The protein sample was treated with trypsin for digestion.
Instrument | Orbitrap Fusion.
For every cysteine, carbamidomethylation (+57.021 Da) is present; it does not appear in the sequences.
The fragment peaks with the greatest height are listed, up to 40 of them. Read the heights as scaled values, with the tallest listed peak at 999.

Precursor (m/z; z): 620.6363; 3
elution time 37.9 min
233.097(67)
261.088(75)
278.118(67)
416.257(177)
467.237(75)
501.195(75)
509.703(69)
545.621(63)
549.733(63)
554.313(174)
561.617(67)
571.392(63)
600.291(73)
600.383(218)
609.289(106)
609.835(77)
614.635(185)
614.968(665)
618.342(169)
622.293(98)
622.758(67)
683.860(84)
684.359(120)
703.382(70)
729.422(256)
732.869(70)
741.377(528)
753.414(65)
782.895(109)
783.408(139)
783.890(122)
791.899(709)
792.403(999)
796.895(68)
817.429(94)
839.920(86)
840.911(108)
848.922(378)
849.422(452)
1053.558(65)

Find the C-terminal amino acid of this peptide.
Arginine [R].

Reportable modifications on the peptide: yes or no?
No, none to report.

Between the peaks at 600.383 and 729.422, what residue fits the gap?
Subtraction gives 129.039, which matches the residue mass of glutamate (E) (129.043).

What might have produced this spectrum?
* YNTDMQHQIEAIIQR (confidence 99%)

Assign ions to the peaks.
* 416.257 = y3
* 600.383 = y5
* 729.422 = y6
* 554.313 = y9^2
* 618.342 = y10^2
* 683.860 = y11^2
* 741.377 = y12^2
* 791.899 = y13^2
* 848.922 = y14^2
* 509.703 = b8^2
* 609.835 = y10-NH3^2
* 732.869 = y12-NH3^2
* 782.895 = y13-H2O^2
* 839.920 = y14-H2O^2
* 261.088 = b2-NH3
* 501.195 = b8-NH3^2
* 614.635 = prec-H2O^3
* 614.968 = prec-NH3^3
* 684.359 = y11^2 iso1
* 792.403 = y13^2 iso1
* 849.422 = y14^2 iso1

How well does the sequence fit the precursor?
By calculation the m/z is 620.6405, which means an error of -6.7 ppm.

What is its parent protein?
GAF domain-containing protein (SAMN02927916_2952, A0ABY0LV37, Flavobacterium anhuiense), residues 396 to 410; it is shared, with other genes numbering 2.

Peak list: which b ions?
b8.

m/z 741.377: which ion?
m/z 741.377: y12^2, the last 12 residues (DMQHQIEAIIQR), charge 2+.